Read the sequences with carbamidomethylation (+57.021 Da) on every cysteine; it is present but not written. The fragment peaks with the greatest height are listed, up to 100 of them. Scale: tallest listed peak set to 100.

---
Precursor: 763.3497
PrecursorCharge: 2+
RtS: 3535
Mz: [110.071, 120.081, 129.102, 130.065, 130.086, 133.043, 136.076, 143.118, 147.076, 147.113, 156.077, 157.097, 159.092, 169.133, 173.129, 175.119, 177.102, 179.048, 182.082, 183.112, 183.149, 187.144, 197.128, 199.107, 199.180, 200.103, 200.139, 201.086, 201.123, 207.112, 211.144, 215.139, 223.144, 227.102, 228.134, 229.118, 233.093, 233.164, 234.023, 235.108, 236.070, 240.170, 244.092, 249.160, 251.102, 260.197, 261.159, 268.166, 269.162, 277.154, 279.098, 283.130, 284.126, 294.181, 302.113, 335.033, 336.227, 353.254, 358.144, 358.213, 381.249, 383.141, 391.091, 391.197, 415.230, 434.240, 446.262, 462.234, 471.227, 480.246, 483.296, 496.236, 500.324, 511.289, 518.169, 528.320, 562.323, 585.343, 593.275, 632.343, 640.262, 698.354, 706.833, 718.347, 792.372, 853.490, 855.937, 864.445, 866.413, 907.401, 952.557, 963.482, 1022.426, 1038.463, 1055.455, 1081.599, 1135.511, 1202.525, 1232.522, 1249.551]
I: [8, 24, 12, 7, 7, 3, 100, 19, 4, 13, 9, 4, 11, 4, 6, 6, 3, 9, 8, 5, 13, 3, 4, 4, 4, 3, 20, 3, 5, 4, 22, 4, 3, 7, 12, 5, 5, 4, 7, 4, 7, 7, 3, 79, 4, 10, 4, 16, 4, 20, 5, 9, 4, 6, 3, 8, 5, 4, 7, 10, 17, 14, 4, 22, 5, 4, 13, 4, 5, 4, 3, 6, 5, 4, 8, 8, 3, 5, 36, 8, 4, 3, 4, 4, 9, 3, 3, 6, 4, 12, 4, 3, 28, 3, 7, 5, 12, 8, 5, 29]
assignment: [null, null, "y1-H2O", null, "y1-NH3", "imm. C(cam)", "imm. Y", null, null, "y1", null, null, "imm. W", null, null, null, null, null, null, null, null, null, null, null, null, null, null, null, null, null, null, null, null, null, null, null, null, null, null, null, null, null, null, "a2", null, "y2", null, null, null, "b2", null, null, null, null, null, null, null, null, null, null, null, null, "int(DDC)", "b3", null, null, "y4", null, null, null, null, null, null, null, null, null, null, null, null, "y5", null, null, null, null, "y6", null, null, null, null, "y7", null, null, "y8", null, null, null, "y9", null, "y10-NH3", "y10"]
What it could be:
1. YINIDDCWGELK (confidence 99%)
Molecular formula: C68H100N16O22S | Precursor mass error: -4.6 ppm | Intensity explained: 42% | Bonds covered: 9 of 11 | Residues the ladder does not order: Y1-I2, G9-E10

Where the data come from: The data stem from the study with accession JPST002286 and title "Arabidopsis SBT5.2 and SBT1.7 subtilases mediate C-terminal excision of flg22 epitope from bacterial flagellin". The peptides come from proteins digested with trypsin. MS/MS on Q Exactive, fragmentation by HCD.